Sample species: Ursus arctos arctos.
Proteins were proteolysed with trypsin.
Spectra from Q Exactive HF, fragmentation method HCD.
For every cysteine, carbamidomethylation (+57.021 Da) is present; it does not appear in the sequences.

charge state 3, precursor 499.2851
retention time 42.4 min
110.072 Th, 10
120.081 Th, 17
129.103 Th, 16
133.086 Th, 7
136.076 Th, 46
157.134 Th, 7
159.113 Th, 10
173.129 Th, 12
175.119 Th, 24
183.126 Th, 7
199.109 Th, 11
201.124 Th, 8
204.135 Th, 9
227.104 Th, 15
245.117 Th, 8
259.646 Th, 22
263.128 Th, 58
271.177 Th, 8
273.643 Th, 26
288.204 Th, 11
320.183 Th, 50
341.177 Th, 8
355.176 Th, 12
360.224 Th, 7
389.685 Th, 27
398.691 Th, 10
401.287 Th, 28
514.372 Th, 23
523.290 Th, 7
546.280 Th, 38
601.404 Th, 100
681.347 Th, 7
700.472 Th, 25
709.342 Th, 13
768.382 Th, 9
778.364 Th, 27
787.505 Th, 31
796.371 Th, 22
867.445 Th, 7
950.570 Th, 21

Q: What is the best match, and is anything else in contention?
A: {"[+26.0157]-RHPEYSVSLLLR": 0.90}

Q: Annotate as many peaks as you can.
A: 601.404 = y5; 320.183 = b2; 136.076 = Y immonium; 546.280 = b4; 787.505 = y7; 401.287 = y3; 778.364 = b6-H2O; 389.685 = b6-H2O²⁺; 273.643 = b4²⁺; 700.472 = y6; 175.119 = y1; 514.372 = y4; 796.371 = b6; 950.570 = y8; 227.104 = internal PE; 709.342 = b5; 173.129 = internal SL-CO; 355.176 = b5²⁺; 199.109 = internal PE-CO; 288.204 = y2; 398.691 = b6²⁺; 110.072 = H immonium; 768.382 = a6; 271.177 = y2-NH3; 201.124 = internal SL; 681.347 = a5; 183.126 = b1

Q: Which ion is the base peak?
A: The signal at m/z 601.404 is annotated y5: the last 5 residues (SLLLR), charge 1+.